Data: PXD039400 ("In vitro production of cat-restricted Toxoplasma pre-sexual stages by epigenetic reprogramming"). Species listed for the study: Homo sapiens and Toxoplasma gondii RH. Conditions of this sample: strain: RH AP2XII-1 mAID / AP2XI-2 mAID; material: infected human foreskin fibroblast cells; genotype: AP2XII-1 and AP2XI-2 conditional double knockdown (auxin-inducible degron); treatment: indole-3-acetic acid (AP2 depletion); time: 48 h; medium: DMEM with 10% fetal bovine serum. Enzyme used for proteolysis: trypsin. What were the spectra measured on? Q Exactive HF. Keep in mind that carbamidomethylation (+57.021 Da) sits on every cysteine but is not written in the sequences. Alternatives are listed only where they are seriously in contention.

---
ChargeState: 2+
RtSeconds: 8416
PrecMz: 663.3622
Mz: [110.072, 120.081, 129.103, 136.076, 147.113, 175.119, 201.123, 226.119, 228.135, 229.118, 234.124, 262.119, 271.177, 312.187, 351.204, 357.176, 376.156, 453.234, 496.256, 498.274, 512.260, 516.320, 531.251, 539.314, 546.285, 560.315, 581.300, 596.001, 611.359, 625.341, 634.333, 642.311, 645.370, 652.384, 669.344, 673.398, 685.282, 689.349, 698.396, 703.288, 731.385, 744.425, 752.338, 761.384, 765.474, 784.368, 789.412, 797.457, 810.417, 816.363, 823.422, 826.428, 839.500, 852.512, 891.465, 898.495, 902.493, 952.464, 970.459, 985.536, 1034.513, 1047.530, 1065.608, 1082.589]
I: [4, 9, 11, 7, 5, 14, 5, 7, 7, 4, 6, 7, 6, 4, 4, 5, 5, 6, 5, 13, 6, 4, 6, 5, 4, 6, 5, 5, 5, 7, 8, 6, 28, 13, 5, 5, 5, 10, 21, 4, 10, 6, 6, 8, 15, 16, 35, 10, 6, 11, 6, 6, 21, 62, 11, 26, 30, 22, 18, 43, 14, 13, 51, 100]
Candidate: DKPSTVSLFGFK
Confidence: 99%
Next best: none in contention
PTMs: none
Elemental formula: C62H96N14O18
Monoisotopic mass: 1324.7027 Da
Precursor mass error: +5.4 ppm
Explained intensity: 31%
Cleavages seen: 9 of 11
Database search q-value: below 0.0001
Protein match: Putative proteophosphoglycan 5, related protein (BN1205_045625, V5BCF9)
Residues: 1115-1126
Organism: Toxoplasma gondii
Observed mass: 1324.710 Da
Stretches of unproven order: D1-K2, G10-F11
Assignments:
120.08 → Imm-F
129.10 → y1-H2O
147.11 → y1
226.12 → b2-H2O
351.20 → y3
498.27 → y4
581.30 → b11-H2O++
611.36 → y5
698.40 → y6
797.46 → y7
898.50 → y8
985.54 → y9
1082.59 → y10